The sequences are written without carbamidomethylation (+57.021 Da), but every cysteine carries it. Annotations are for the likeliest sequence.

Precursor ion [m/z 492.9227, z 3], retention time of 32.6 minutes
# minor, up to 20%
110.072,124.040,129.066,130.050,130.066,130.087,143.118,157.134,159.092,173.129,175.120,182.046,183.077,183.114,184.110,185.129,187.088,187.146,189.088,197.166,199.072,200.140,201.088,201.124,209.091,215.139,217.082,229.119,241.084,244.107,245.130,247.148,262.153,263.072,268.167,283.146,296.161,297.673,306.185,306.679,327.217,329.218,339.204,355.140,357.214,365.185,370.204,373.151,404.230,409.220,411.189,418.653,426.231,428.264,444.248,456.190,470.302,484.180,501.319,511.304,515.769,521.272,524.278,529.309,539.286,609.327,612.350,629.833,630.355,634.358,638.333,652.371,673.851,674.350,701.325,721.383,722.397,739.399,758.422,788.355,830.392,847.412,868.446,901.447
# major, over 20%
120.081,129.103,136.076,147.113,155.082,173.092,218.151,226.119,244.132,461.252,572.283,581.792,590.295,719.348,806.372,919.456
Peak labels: 175.120 [y1 +R]; 262.153 [y2 +S]; 409.220 [y3 +F]; 572.283 [y4 +Y]; 719.348 [y5 +F]; 847.412 [y6 +Q]; 327.217 [b3 +RGL]; 428.264 [b4 +T]; 529.309 [b5 +T]; 630.355 [b6 +T]; 758.422 [b7 +Q]; 830.392 [y6-17]; 511.304 [b5-18]; 612.350 [b6-18]; 306.679 [b6-18^2+]; 444.248 [b8-18^2+]; 501.319 [a5]; 120.081 [imm F]; 136.076 [imm Y]
Proposed peptide: RGLTTTQFYFSR
ID confidence: probable, 90%
Molecular formula: C67H101N19O19 | Theoretical neutral mass: 1475.7521 Da | Intensity explained: 21% | Bond coverage: 9 of 11 | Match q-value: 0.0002 | Protein match: Magnesium protoporphyrin IX methyltransferase, chloroplastic (CHLM, Q9SW18) | Residues: 294-305 | Species: Arabidopsis thaliana
Another precursor seems to contribute: EALDKLSEEGWAK (3+, m/z 492.58): 147.113 [y1]; 201.088 [b2]; 218.151 [y2]; 404.230 [y3]; 461.252 [y4]; 590.295 [y5]; 806.372 [y7]; 919.456 [y8]

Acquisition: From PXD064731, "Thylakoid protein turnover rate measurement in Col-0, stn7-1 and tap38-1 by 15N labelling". The sample was obtained from Arabidopsis thaliana. The study asks how state transitions affect thylakoid protein turnover in Arabidopsis. In vivo 15N labelling was used to measure turnover rates in wild type Col-0 and in stn7-1 and tap38-1 knockout mutants, which are locked in State I and State II respectively. Only two wild-type runs, at labelling time points T0 and T1, are present here. Conditions of this sample: strain: Col-0; genotype: wild type; treatment: 15N metabolic labelling. Cleavage enzyme: trypsin. Instrument used: Orbitrap Exploris 240. Fragmentation used: HCD.